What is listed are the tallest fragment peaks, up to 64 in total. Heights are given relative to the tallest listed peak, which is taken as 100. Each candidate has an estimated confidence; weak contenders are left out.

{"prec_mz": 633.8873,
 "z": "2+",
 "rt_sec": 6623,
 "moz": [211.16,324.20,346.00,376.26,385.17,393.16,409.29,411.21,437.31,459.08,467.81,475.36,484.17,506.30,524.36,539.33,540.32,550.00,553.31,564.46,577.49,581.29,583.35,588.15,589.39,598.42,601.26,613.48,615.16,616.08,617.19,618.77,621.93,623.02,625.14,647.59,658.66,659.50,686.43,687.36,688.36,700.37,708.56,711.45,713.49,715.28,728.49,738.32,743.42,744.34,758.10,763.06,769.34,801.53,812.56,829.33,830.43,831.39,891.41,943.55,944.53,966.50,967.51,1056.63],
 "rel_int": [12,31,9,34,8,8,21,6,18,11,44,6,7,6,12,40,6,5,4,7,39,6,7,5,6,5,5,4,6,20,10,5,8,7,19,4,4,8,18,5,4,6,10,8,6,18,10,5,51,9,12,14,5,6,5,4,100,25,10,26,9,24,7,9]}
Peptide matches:
- LPLISGFYK(+229.16)	almost certain
Monoisotopic mass: 1265.7587 Da
Mass error: +1.1 ppm
Protein: DNA-dependent protein kinase catalytic subunit (PRKDC, P78527)
Organism: Homo sapiens
Order not shown by the fragments: none
Annotated peaks: {"b2+": 211.16, "b3+": 324.20, "y1+": 376.26, "a4+": 409.29, "b4+": 437.31, "b5-H2O+": 506.30, "b5+": 524.36, "y2+": 539.33, "y2+ iso1": 540.32, "y8++": 577.49, "b6+": 581.29, "prec-H2O++": 625.14, "y3+": 686.43, "y3+ iso1": 687.36, "b7+": 728.49, "y4+": 743.42, "y4+ iso1": 744.34, "y5+": 830.43, "y5+ iso1": 831.39, "b8+": 891.41, "y6+": 943.55, "y6+ iso1": 944.53, "y7+": 1056.63}

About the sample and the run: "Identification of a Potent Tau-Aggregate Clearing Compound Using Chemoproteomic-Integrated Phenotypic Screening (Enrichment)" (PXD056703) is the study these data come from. The material is from Homo sapiens. Sample details: strain: SH-SY5Y; material: cell lysate; extract: streptavidin enrichment of probe-labelled proteins. Digestion enzyme: trypsin. Note that the data were acquired on Orbitrap Fusion Lumos with CID fragmentation. Fragment m/z values are accurate only to about 0.5.